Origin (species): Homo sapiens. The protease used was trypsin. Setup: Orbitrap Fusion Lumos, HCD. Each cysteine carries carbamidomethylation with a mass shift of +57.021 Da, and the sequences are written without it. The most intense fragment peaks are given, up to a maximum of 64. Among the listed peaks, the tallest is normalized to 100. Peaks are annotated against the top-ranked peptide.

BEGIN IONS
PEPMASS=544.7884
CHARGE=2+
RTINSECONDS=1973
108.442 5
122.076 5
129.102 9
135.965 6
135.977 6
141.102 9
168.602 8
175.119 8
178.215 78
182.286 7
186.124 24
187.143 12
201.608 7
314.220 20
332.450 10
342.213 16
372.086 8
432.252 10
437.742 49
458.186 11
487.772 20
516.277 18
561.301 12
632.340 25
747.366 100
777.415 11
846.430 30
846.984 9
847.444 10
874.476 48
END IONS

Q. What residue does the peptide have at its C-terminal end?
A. R = arginine.

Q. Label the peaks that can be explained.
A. 175.119 (y1), 314.220 (a2), 342.213 (b2), 432.252 (y4), 561.301 (y5), 632.340 (y6), 747.366 (y7), 846.430 (y8)

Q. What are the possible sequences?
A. K[GG]VDAETVGR (confidence 99%)

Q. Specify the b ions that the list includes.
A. b2.